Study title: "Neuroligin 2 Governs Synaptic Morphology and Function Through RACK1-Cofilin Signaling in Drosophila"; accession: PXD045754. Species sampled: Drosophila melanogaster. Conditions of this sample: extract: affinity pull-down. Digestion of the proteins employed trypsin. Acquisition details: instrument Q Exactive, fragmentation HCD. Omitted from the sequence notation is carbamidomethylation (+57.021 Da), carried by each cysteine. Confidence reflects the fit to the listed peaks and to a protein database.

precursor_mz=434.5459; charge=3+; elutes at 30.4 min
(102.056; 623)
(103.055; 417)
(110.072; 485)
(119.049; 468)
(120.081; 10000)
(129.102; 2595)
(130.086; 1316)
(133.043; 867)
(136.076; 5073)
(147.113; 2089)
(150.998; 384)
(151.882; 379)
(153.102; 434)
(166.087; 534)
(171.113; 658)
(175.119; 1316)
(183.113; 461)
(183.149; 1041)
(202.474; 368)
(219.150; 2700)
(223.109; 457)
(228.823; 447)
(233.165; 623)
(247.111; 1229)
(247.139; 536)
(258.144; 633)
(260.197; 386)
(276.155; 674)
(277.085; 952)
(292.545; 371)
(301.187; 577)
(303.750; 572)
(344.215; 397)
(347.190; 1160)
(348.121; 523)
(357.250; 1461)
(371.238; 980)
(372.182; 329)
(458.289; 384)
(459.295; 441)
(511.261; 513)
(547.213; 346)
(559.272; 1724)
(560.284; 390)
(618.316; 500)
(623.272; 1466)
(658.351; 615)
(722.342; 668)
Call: KSMSSYCTPLK
Certainty: near certain, 99%
Bond coverage: 3 of 10 | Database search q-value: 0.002 | Observed mass: 1300.616 Da | Stretches of unproven order: K1-T8
Fragment assignments: 129.102 y1-H2O; 130.086 y1-NH3; 133.043 imm. C(cam); 136.076 imm. Y; 147.113 y1; 260.197 y2; 357.250 y3